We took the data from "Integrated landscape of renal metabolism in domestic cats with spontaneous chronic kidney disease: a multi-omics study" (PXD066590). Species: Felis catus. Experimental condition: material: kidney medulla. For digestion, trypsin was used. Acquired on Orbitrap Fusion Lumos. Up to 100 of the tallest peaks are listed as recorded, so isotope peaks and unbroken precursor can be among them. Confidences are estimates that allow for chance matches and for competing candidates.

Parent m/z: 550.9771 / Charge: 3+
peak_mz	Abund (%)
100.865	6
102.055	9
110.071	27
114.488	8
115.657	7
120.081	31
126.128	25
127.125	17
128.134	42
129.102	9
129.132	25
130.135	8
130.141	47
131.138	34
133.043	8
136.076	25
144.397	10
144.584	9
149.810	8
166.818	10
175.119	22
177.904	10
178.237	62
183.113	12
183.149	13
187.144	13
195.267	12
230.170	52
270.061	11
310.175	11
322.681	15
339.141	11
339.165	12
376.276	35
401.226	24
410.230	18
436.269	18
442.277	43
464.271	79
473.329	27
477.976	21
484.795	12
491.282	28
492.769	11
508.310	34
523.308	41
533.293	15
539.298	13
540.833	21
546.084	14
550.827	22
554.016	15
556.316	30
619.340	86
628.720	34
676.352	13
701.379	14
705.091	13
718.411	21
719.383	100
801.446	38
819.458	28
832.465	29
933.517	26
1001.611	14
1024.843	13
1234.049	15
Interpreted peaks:
- 175.12: y1 +R
- 442.28: y4 +PLG
- 556.32: y5 +N
- 719.38: y6 +Y
- 832.47: y7 +I
- 933.52: y8 +T
- 491.28: b2 +[TMT6plex]-NF
- 619.34: b3 +Q
- 718.41: b4 +V
- 819.46: b5 +T
- 539.30: y5-NH3
- 701.38: b4-NH3
- 801.45: b5-H2O
- 120.08: imm(F)
- 136.08: imm(Y)
- 230.17: whole tag
- 126.13: reporter
- 127.13: reporter
- 128.13: reporter
- 129.13: reporter
- 130.14: reporter
- 130.14: reporter
- 131.14: reporter
Best hit: [TMT6plex]-NFQVTIYNPLGR [secure]
Modifications: a TMT 6/10/11-plex tag on the N-terminus | Elemental formula: C73[13C]4H120N19[15N]O20 | Monoisotopic mass: 1649.9092 Da | Precursor error: +0.1 ppm | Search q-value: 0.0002 | Neutral mass: 1649.909 Da | Residues the ladder does not order: N1-F2, P9-G11